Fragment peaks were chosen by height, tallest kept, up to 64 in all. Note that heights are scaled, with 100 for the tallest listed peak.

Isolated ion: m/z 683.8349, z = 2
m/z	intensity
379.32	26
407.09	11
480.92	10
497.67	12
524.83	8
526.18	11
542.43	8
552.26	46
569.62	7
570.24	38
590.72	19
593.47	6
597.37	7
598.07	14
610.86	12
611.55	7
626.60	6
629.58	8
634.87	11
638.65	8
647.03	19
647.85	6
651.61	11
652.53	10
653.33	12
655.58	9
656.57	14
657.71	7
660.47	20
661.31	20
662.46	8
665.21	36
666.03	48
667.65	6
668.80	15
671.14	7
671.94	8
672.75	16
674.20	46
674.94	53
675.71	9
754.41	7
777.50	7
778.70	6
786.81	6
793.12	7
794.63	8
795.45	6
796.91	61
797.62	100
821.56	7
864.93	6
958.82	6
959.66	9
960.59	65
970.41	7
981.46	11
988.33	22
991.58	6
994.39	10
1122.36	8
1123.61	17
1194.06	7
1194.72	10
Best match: ATAYYPSSFPEK(+6)
Posterior probability: 99%
Elemental formula: C58[13C]6H89N13O20; Theoretical neutral mass: 1365.6548 Da; Share of listed intensity explained: 42%; Cleavages seen: 7 of 11; From protein: Transmembrane protein 119 (Tmem119, Q8R138); Protein positions: 119-130; Species: Mus musculus; Residues whose order the peaks leave open: A1-T2, P6-S7, P10-K12
Annotated peaks: 379.32 y_3, 526.18 y_4, 797.62 y_7, 960.59 y_8, 480.92 y_8++, 1123.61 y_9, 1194.72 y_10, 598.07 y_10++, 407.09 b_4, 570.24 b_5, 754.41 b_7, 988.33 b_9, 552.26 b_5-H2O, 970.41 b_9-H2O, 542.43 a_5, 674.94 precursor-H2O++

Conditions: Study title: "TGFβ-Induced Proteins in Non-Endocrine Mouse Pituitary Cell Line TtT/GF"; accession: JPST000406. The sample was prepared from Mus musculus. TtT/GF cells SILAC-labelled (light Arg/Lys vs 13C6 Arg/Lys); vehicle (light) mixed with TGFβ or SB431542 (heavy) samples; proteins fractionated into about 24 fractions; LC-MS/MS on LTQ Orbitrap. Recorded for this sample: strain: TtT/GF; material: cultured cells; silac mix: vehicle (light) and TGFβ (heavy); fraction: fraction 12. Protein digestion was performed with trypsin. Acquired on LTQ Orbitrap. Fragments were measured at unit resolution, so match them within 0.5 m/z.